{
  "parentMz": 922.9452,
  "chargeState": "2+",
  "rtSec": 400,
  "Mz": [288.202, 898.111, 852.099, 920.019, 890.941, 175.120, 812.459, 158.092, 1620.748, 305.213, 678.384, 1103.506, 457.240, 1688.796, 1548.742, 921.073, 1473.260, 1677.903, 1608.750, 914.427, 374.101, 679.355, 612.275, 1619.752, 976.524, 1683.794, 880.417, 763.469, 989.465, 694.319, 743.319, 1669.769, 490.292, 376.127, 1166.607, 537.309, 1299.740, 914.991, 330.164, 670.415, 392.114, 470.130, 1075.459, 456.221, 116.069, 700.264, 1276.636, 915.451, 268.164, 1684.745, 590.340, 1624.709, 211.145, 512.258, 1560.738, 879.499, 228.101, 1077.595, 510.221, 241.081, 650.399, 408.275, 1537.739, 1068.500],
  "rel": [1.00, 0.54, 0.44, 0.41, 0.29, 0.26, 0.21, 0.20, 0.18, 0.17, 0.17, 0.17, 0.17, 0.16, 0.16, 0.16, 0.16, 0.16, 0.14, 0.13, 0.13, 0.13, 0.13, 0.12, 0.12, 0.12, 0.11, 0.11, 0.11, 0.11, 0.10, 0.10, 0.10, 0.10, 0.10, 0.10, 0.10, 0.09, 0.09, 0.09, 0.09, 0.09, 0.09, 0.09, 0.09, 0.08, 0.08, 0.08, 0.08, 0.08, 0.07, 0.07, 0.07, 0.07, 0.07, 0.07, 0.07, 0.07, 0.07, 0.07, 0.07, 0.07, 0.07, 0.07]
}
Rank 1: [+304.2071]-EMLIC[+57.0215]TNM[+15.9949]EDLR
Estimated probability: 90%
PTMs: a TMTpro tag on the N-terminus, carbamidomethylation on C5 and oxidation on M8
Precursor mass error: -2.4 ppm
Intensity explained: 27%
Cleavages seen: 4 of 11
Source protein: Septin-10 (SEPTIN10, Q9P0V9)
Precursor neutral mass: 1843.876 Da
Fragment ions: y(1)-NH3 (158.092), y(1) (175.120), y(2) (288.202), whole tag (305.213), int(M[+15.9949]ED-H2O) (374.101), int(C[+57.0215]TN) (376.127), int(M[+15.9949]ED) (392.114), a(2) (537.309), a(3) (650.399), b(3) (678.384), precursor-NH3++ (914.427), b(7) (1166.607)

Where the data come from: The sample was prepared from Homo sapiens. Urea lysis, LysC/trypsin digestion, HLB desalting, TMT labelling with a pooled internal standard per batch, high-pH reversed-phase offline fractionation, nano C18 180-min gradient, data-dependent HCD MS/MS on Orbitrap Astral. Experimental condition: run type: fraction series; material: spinal cord tissue; extract: high-pH reversed-phase peptide fraction; fraction: 57. Protease used: trypsin. Acquisition details: instrument Orbitrap Astral, fragmentation HCD.